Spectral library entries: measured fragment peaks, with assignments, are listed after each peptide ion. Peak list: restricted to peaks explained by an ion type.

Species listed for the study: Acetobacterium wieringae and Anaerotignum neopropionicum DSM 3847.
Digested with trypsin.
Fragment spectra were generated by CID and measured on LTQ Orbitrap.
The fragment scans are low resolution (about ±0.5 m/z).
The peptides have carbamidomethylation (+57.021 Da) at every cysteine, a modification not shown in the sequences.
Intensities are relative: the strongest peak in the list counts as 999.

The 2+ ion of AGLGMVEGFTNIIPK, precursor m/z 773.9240
244.20		143 <y2>
357.18		122 <y3>
430.10		56 <b5>
511.36		63 <b6-H2O>
529.28		130 <b6>
584.50		60 <y5>
630.25		65 <a7>
640.20		113 <b7-H2O>
644.52		272 <y12-H2O++>
658.22		147 <b7>
764.91		92 <prec-H2O++>
832.46		137 <y7>
844.46		59 <b9-H2O>
889.51		350 <y8>
963.42		59 <b10>
1000.60		64 <y9-H2O>
1018.69		410 <y9>
1077.33		67 <b11>
1117.47		289 <y10>
1190.41		393 <b12>
1285.50		121 <b13-H2O>
1303.59		999 <b13>
Confidence: 99%

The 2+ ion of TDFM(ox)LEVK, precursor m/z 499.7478
147.02		22 <y1>
217.13		151 <b2>
246.07		143 <y2>
364.22		27 <b3>
490.89		360 <prec-H2O++>
606.31		32 <b5-H2O>
635.39		166 <y5>
753.39		55 <b6>
782.40		999 <y6>
783.56		78 <y6 isotope>
852.26		95 <b7>
853.26		50 <b7 isotope>
Confidence: 99%